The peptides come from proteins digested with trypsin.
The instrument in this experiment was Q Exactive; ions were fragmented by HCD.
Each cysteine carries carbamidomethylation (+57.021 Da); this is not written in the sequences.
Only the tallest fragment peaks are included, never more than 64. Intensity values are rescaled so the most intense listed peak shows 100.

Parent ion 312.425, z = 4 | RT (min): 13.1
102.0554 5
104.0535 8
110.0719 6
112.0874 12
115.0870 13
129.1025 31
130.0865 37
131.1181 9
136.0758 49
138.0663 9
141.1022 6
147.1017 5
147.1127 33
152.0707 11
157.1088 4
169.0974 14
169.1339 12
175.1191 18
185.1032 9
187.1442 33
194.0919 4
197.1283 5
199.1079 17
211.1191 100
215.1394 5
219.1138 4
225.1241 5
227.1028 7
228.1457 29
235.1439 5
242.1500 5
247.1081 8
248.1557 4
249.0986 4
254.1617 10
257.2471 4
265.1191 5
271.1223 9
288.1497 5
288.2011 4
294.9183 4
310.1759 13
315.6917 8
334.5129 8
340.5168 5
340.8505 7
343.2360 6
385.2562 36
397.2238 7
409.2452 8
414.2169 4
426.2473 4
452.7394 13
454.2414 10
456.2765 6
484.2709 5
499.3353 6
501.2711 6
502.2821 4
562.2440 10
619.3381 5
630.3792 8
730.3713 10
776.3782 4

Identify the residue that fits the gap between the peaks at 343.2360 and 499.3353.
Delta = 156.0993; match: arginine (R) (residue mass 156.1011).

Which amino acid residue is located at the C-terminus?
That is lysine (K).

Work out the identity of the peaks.
  102.0554 immonium E
  104.0535 immonium M
  112.0874 immonium R-NH3
  129.1025 y1-H2O
  130.0865 y1-NH3
  136.0758 immonium Y
  147.1127 y1
  169.1339 internal PV-CO
  197.1283 internal PV
  199.1079 internal PE-CO
  211.1191 b2-NH3
  219.1138 b4-NH3^2+
  227.1028 internal PE
  228.1457 b2
  254.1617 internal RP
  288.1497 internal MR
  315.6917 y5^2+
  340.5168 y8^3+
  340.8505 y8^3+ isotope
  343.2360 y3
  397.2238 y6^2+
  426.2473 a4
  452.7394 y7-H2O^2+
  454.2414 b4
  484.2709 internal MRPV
  499.3353 y4
  501.2711 y8-H2O^2+
  630.3792 y5

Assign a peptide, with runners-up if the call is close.
ARPEYMRPVK (90%)

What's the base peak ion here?
The signal at m/z 211.1191 corresponds to b2-NH3, namely the first 2 residues (AR), charge 1+ after loss of ammonia.

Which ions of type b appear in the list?
b2 and b4.

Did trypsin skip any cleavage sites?
No missed sites.

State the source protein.
Alpha-1,4 glucan phosphorylase (pygma, A0A1S3L2W8), residues 193 to 202.